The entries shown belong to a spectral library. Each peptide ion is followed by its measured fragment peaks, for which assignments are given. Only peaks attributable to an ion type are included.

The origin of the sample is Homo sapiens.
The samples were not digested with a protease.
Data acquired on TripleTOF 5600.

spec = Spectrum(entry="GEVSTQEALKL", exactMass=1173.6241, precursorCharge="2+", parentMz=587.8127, mz_array=[187.068, 260.197, 373.174, 802.469, 889.497, 915.435, 988.573, 1043.540, 1174.637], intensity_array=[616, 1000, 434, 522, 639, 441, 248, 368, 442], assignment=["b2", "y2", "b4", "y7", "y8", "b9", "y9", "b10", "parent"])
Conf.: 90%

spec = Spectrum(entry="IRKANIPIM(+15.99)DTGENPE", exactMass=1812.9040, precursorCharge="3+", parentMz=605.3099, mz_array=[183.147, 211.142, 227.103, 245.112, 263.067, 397.255, 566.343, 583.373, 584.823, 668.451, 696.456, 728.385, 1053.614, 1269.722, 1326.710, 1455.735, 1505.795, 1552.787, 1569.808], intensity_array=[46, 41, 115, 1000, 61, 45, 39, 120, 40, 271, 207, 123, 41, 45, 48, 127, 74, 99, 785], assignment=["int. IP-CO", "int. IP", "y2-H2O", "y2", "int. M(+15.99)D", "b7++", "b5-NH3", "b5", "b10++", "a6", "b6", "b13++", "b9", "b11", "b12", "b13", "b14-CH4SO", "b14-NH3", "b14"])
Conf.: 99%